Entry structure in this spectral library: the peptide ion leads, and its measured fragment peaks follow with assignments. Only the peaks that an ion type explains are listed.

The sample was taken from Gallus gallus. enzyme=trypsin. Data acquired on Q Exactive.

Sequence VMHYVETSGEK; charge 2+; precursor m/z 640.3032
102.055 / 8 immonium E
110.072 / 100 immonium H
129.102 / 33 y1-H2O
136.075 / 10 immonium Y
147.115 / 27 y1
203.120 / 22 a2
269.107 / 19 internal MH
273.135 / 14 internal HY-CO
301.130 / 22 internal HY
333.177 / 11 y3
350.165 / 8 b3-H2O
368.175 / 43 b3
420.209 / 10 y4
432.171 / 5 internal MHY
503.240 / 7 a4
521.258 / 17 y5
525.249 / 94 y9^2+
531.241 / 9 b4
590.771 / 24 y10^2+
631.295 / 6 prec-H2O^2+
650.300 / 18 y6
749.371 / 48 y7
912.431 / 78 y8
1031.473 / 5 y9-H2O
1049.487 / 24 y9
Confidence: high, 99%

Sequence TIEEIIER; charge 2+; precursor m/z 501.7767
102.056 / 12 immonium E
175.119 / 36 y1
187.142 / 100 a2
197.127 / 9 b2-H2O
215.139 / 20 b2
243.137 / 6 internal IE
304.161 / 4 y2
372.178 / 5 internal IEE
530.329 / 10 y4
659.373 / 15 y5
770.406 / 7 y6-H2O
788.418 / 90 y6
Confidence: high, 99%